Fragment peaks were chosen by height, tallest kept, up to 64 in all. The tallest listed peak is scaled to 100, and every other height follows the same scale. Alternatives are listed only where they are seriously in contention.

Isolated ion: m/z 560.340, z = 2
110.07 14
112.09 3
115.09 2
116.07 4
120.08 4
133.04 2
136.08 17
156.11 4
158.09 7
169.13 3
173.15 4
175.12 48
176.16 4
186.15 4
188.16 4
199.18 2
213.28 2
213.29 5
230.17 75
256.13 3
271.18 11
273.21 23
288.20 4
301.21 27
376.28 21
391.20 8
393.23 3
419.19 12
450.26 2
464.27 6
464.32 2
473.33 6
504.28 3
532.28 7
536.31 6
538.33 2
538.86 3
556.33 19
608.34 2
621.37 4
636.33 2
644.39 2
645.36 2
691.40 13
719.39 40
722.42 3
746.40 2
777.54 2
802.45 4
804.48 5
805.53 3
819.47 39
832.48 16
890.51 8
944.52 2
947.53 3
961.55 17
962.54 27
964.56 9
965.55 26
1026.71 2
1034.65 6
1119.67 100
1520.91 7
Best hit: (tmt)-APTGYIIR (prob. 0.99)
Modifications: a TMT 6/10/11-plex tag on the N-terminus
Elemental formula: C49[13C]4H87N12[15N]O13
Monoisotopic mass: 1118.6651 Da
Cleavages seen: 7 of 7
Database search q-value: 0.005
Protein match: Zinc finger protein 185 (ZNF185, O15231)
Marked peaks:
175.12 → y1
288.20 → y2
621.37 → y5
722.42 → y6
819.47 → y7
301.21 → b1
556.33 → b4
719.39 → b5
832.48 → b6
158.09 → y1-NH3
271.18 → y2-NH3
802.45 → y7-NH3
273.21 → a1
691.40 → a5
804.48 → a6
1119.67 → precursor
256.13 → int. PTG
419.19 → int. PTGY
532.28 → int. PTGYI
645.36 → int. PTGYII
112.09 → imm R-NH3
136.08 → imm Y
230.17 → whole tag

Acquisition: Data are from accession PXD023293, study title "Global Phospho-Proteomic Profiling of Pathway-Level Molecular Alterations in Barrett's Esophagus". Sample species: Homo sapiens. Conditions of this sample: material: esophageal biopsy; multiplexed: Barrett's esophagus, paired adjacent normal and non-Barrett's control biopsies. Proteins were subjected to digestion with trypsin. Source instrument: Q Exactive HF-X. Processing: isotope clusters collapsed and converted to charge 1; other peaks left as measured.